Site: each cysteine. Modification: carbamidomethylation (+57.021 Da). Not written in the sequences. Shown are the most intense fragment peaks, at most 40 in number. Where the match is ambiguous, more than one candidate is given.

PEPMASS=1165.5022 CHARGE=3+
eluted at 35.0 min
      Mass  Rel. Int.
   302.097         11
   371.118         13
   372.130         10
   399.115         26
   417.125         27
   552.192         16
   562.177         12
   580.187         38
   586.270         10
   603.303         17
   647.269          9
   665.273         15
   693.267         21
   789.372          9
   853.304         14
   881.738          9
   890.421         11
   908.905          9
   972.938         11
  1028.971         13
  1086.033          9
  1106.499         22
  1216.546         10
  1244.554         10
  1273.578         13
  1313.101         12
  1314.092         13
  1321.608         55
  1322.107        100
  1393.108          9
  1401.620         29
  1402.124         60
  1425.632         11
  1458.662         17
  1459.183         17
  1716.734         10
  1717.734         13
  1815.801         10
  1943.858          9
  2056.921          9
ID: N(+0.98)GEDYICPNCTILQVQDETHSETADQQEAK - fairly high, 90%
PTMs: deamidation on N1
Chemical formula: C142H220N40O59S2
Bonds covered: 13 of 29
Protein's organism: Homo sapiens
Measured neutral mass: 3493.485 Da
Order taken from the database: N1-E3, P8-I12, Q16-H20, S21-E22, A24-D25, Q26-K30
Assigned peaks: 302.097: b(3), 399.115: b(4)-18, 417.125: b(4), 552.192: a(5), 562.177: b(5)-18, 580.187: b(5), 603.303: y(5), 665.273: a(6), 693.267: b(6), 789.372: y(7), 853.304: b(7), 890.421: y(8), 1028.971: y(18)^2, 1106.499: y(10), 1313.101: y(23)-17^2, 1321.608: y(23)^2, 1322.107: y(23)^2 M+1, 1393.108: y(24)-17^2, 1401.620: y(24)^2, 1402.124: y(24)^2 M+1, 1716.734: y(15), 1717.734: y(15) M+1, 1815.801: y(16), 1943.858: y(17), 2056.921: y(18)

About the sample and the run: Sample organism: Homo sapiens. Sample details: run type: fraction series; strain: MHCC97H; material: cells; health: hepatocellular carcinoma; method: Q Exactive, data-dependent LC-MS/MS; fraction: fraction 20. For these spectra the fragmentation method was HCD.